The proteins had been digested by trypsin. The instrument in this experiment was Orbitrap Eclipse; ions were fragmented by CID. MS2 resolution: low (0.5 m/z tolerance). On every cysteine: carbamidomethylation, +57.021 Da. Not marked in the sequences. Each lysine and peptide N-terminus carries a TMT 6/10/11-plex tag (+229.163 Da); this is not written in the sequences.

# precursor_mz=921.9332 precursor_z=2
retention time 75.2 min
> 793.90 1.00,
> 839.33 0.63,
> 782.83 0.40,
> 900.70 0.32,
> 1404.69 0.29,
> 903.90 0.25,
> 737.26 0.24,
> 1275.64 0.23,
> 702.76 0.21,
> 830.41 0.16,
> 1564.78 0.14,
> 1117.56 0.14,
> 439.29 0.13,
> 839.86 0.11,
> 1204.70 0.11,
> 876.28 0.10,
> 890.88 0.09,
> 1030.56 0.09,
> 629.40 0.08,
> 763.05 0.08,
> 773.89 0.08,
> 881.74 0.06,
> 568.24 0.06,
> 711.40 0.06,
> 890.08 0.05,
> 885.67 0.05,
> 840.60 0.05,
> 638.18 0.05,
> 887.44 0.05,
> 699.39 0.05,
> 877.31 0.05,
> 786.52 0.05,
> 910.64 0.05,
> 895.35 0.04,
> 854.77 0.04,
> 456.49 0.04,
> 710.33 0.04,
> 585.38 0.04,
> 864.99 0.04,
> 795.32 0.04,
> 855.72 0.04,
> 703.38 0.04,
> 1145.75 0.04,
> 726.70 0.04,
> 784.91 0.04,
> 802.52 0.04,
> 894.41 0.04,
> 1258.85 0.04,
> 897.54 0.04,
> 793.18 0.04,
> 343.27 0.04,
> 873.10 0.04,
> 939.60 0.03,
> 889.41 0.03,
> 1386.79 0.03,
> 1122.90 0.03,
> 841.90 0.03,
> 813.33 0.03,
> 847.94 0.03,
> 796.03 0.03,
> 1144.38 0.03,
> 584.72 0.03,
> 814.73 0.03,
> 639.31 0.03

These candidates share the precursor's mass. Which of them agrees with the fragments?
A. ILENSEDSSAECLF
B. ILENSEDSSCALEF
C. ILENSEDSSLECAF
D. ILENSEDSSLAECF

A. Matched b and y ions: 18 for A, 13 for B, 13 for C and 13 for D.

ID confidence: almost certain
Explained peaks:
m/z 343.27: b1
m/z 439.29: y3
m/z 456.49: b2
m/z 568.24: y4
m/z 585.38: b3
m/z 639.31: y5
m/z 699.39: b4
m/z 786.52: b5
m/z 795.32: y7-H2O
m/z 813.33: y7
m/z 887.44: a6
m/z 897.54: b6-H2O
m/z 1030.56: b7
m/z 1117.56: b8
m/z 1144.38: y10
m/z 1204.70: b9
m/z 1275.64: b10
m/z 1386.79: b11-H2O
m/z 1404.69: b11
m/z 1564.78: b12